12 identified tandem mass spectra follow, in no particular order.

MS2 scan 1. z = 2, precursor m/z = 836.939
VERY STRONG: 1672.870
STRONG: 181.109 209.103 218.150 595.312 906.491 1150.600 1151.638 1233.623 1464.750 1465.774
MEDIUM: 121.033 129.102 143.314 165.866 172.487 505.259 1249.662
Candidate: HAGKEPFPTIYVDAK - 90%
Modified residues: none
Cleavages seen: 5 of 14
Assigned peaks:
ion	m/z
y2	218.150
y5	595.312
y8	906.491
y10	1150.600
y13	1464.750
b2	209.103
y1-18	129.102
b5-18	505.259
a2	181.109
precursor	1672.870

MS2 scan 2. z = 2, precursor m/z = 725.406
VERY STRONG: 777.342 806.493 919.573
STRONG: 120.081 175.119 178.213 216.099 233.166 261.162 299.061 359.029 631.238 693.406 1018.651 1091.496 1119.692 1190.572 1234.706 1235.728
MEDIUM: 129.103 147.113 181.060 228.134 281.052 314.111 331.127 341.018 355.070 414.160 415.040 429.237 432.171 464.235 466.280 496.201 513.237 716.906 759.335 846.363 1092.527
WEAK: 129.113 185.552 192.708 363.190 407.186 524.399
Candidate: SQDTVLLNLYKR - 99%
Modified residues: none
Cleavages seen: 8 of 11
Assigned peaks:
ion	m/z
y1	175.119
y3	466.280
y5	693.406
y6	806.493
y7	919.573
y8	1018.651
y9	1119.692
y10	1234.706
b2	216.099
b3	331.127
b4	432.171
b4-18	414.160
b5-18	513.237
precursor-17^2	716.906
internal LN	228.134
internal DTVL	429.237
imm(R)	129.113

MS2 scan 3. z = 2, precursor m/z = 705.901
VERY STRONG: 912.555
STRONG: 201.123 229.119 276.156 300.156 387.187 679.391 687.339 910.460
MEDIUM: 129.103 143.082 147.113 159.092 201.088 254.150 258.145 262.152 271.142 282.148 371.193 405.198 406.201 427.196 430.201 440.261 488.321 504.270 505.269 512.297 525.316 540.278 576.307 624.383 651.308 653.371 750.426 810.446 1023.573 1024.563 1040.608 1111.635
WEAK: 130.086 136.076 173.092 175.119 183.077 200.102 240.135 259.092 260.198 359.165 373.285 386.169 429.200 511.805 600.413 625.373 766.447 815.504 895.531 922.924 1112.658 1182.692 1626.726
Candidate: DIAAQPSQNILLK - 99%
Modified residues: none
Cleavages seen: 9 of 12
Assigned peaks:
ion	m/z
y1	147.113
y2	260.198
y3	373.285
y5	600.413
y7	815.504
y8	912.555
y9	1040.608
y10	1111.635
y11	1182.692
b2	229.119
b3	300.156
b4	371.193
y1-18	129.103
y1-17	130.086
y8-17	895.531
y9-17	1023.573
y9-18^2	511.805
y9-17^2	512.297
b3-18	282.148
a2	201.123
internal AA	143.082
internal AQ	200.102
internal AAQ	271.142
internal PSQN	427.196
internal PSQNI	540.278

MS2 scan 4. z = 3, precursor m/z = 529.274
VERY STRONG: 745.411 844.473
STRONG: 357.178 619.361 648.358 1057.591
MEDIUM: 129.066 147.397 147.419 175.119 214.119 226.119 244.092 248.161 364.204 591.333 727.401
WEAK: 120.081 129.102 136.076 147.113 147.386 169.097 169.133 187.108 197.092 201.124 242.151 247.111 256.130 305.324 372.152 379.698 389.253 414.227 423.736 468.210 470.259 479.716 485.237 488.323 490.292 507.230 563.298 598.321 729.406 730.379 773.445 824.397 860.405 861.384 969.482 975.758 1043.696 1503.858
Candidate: IDQLQGADPGTLETK - 99%
Modified residues: none
Cleavages seen: 9 of 14
Assigned peaks:
ion	m/z
y1	147.113
y2	248.161
y4	490.292
y5	591.333
y6	648.358
y7	745.411
b3	357.178
b4	470.259
b5	598.321
y1-18	129.102
y7-18	727.401
y7-18^2	364.204
a2	201.124
internal GAD	244.092
internal PGT	256.130
internal QGAD	372.152
internal DQLQ	485.237

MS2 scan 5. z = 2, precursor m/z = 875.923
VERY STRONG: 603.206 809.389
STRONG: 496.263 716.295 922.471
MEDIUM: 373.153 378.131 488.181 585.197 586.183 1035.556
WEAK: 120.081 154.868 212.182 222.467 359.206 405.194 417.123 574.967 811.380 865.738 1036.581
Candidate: [-17.0265]-QNFDDLLIPTDHPSR - 99%
Modified residues: cyclisation to pyroglutamate on the N-terminus
Cleavages seen: 8 of 14
Assigned peaks:
ion	m/z
y3	359.206
y4	496.263
y7	809.389
y7^2	405.194
y8	922.471
y9	1035.556
b3	373.153
b4	488.181
b5	603.206
b6	716.295
b5-18	585.197
b5-17	586.183
internal FDD	378.131
imm(F)	120.081

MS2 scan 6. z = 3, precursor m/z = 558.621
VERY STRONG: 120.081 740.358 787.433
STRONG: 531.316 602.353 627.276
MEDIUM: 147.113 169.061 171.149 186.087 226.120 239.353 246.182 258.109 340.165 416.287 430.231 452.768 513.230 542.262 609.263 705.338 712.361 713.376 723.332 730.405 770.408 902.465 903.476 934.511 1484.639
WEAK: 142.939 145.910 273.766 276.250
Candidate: NPQATDLFGQADAVVK - 99%
Modified residues: none
Cleavages seen: 10 of 15
Assigned peaks:
ion	m/z
y1	147.113
y2	246.182
y4	416.287
y5	531.316
y6	602.353
y7	730.405
y8	787.433
y9	934.511
b3	340.165
b6	627.276
b7	740.358
y8-17	770.408
b6-18	609.263
b7-17	723.332
a7	712.361
internal GQ	186.087
internal PQ	226.120
internal ADA	258.109
internal PQATD	513.230
imm(F)	120.081

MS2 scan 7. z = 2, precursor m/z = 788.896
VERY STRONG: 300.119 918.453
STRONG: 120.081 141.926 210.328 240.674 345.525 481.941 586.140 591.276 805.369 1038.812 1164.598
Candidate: SPDLFVLVDGTDGNK - 90%
Modified residues: none
Cleavages seen: 5 of 14
Assigned peaks:
ion	m/z
y6	591.276
y8	805.369
y9	918.453
y11	1164.598
b3	300.119
imm(F)	120.081

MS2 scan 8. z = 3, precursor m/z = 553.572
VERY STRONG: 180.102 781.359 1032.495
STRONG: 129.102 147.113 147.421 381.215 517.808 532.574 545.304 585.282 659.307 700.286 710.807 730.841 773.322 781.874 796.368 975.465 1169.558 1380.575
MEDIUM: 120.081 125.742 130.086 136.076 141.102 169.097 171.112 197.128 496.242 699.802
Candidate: LM[+15.9949]EGEDATHYDSFK - 99%
Modified residues: oxidation on M2
Cleavages seen: 7 of 13
Assigned peaks:
ion	m/z
y1	147.113
y3	381.215
y4	496.242
y5	659.307
y6	796.368
y12^2	699.802
y13^2	773.322
y1-18	129.102
y1-17	130.086
y12-18	1380.575
b2-64	197.128
imm(F)	120.081
imm(Y)	136.076

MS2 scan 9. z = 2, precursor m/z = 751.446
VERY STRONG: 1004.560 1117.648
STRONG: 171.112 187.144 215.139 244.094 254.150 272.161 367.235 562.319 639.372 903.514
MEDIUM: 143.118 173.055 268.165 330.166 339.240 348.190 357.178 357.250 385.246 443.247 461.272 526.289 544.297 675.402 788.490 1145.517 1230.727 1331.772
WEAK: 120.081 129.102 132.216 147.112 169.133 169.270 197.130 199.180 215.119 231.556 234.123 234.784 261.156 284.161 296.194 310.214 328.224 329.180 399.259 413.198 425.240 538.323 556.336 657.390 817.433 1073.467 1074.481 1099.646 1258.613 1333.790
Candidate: VATIITDLITLSNK - 99%
Modified residues: none
Cleavages seen: 12 of 13
Assigned peaks:
ion	m/z
y1	147.112
y2	261.156
y3	348.190
y4	461.272
y5	562.319
y6	675.402
y7	788.490
y8	903.514
y9	1004.560
y10	1117.648
y11	1230.727
y12	1331.772
b2	171.112
b3	272.161
b4	385.246
y1-18	129.102
y6-18	657.390
y10-18	1099.646
b3-18	254.150
b4-18	367.235
a2	143.118
a4	357.250
internal TI-28	187.144
internal TI-18	197.130
internal TI	215.139
internal TII-18	310.214
internal TII	328.224
internal ITD	330.166
internal ATII	399.259
internal IITD	443.247

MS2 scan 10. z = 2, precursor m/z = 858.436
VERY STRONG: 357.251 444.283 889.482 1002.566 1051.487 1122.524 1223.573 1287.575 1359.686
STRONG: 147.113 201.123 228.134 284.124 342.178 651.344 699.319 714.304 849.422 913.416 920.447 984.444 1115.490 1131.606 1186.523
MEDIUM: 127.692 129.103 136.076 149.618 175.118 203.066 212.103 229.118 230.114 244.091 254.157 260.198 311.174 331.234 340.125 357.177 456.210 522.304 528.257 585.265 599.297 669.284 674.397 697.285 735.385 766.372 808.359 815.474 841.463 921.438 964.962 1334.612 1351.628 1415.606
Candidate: DLQNNEISQMVSPLK - 99%
Modified residues: none
Cleavages seen: 10 of 14
Assigned peaks:
ion	m/z
y1	147.113
y2	260.198
y3	357.251
y4	444.283
y6	674.397
y8	889.482
y9	1002.566
y10	1131.606
y12	1359.686
b2	229.118
b3	357.177
b5	585.265
b6	714.304
y1-18	129.103
y13-18^2	735.385
b6-17	697.285
a2	201.123
precursor-18^2	849.422
internal NE	244.091

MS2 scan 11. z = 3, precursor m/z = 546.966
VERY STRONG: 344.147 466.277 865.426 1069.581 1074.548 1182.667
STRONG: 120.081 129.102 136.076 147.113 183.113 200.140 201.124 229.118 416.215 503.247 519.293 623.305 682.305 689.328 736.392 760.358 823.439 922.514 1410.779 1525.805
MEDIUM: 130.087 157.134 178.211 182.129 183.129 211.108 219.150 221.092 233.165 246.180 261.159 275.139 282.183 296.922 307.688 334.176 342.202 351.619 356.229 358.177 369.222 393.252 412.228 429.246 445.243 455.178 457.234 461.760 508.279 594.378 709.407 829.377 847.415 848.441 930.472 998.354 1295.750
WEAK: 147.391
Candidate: LDDILFVNDKPPPR - 99%
Modified residues: none
Cleavages seen: 11 of 13
Assigned peaks:
ion	m/z
y3	369.222
y4	466.277
y5	594.378
y6	709.407
y7	823.439
y7^2	412.228
y8	922.514
y8^2	461.760
y9	1069.581
y10	1182.667
y11	1295.750
y12	1410.779
y13	1525.805
b2	229.118
b3	344.147
b4	457.234
b2-18	211.108
a2	201.124
internal LF-28	233.165
internal LF	261.159
internal DIL	342.202
imm(F)	120.081

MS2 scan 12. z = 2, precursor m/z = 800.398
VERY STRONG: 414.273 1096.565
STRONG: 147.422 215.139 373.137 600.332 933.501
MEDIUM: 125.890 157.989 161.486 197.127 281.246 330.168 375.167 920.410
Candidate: SSSEIYGYIADGPIK - 90%
Modified residues: none
Cleavages seen: 4 of 14
Assigned peaks:
ion	m/z
y4	414.273
y6	600.332
y9	933.501
y10	1096.565
b4-18	373.137
internal SEI	330.168

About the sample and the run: Species in the dataset: Spodoptera frugiperda and Trichoplusia ni. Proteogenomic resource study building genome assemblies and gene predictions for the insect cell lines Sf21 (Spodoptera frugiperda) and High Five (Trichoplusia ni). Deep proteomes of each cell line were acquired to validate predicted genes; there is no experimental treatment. Proteolytic enzyme: trypsin. Fragments with a clear isotope pattern were recalculated as singly charged ions.